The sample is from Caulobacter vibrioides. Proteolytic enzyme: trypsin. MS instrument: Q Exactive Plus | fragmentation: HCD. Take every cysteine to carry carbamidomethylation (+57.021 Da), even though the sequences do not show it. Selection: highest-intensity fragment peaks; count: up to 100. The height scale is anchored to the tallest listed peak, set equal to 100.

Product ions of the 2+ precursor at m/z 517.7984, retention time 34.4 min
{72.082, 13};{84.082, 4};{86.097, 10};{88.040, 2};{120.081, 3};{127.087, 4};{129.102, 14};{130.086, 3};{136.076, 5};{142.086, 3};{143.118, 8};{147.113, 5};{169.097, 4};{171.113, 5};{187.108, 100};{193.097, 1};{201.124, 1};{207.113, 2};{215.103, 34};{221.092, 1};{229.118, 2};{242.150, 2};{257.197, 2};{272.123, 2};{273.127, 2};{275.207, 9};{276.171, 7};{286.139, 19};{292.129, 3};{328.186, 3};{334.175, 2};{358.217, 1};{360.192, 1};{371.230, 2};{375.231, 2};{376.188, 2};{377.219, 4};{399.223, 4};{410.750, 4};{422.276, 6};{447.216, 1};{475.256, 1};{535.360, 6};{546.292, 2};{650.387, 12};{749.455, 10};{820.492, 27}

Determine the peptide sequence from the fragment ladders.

A neutral mass of 1033.582 Da follows from the precursor at m/z 517.7984 with charge 2+.

y-ion series, C-terminus onward, starting at 19.018 (water plus a proton):
y1 147.113: +128.095 = K
y2 275.207: +128.094 = K
y3 422.276: +147.069 = F
y4 535.360: +113.084 = L/I
y5 650.387: +115.027 = D
y6 749.455: +99.068 = V
y7 820.492: +71.037 = A
Difference between MH+ and the last y ion: 214.10 = a gap that could be D + V

For the b series, read from the N-terminus and start from a proton (1.007):
b2 215.103: +214.096 = a gap that could be D + V
b3 286.139: +71.036 = A

Sequence with mass gaps: <gap 214.096>AVDLFKK. L = Leu or Ile.

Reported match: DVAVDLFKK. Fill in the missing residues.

DV accounts for the 214.096 gap (calc. 214.095).
Whole peptide: calculated 1033.581 Da, measured 1033.582.

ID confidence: near certain
Annotation:
mz,ion
147.113,y1
275.207,y2
422.276,y3
535.360,y4
650.387,y5
749.455,y6
375.231,y6(2+)
820.492,y7
410.750,y7(2+)
215.103,b2
286.139,b3
129.102,y1-H2O
130.086,y1-NH3
257.197,y2-H2O
88.040,a1
187.108,a2
143.118,internal-VA-CO
171.113,internal-VA
201.124,internal-DL-CO
229.118,internal-DL
276.171,internal-FK
328.186,internal-VDL
376.188,internal-DLF
399.223,internal-AVDL
475.256,internal-VDLF
72.082,imm(V)
84.082,imm(K-NH3)
86.097,imm(L/I)
120.081,imm(F)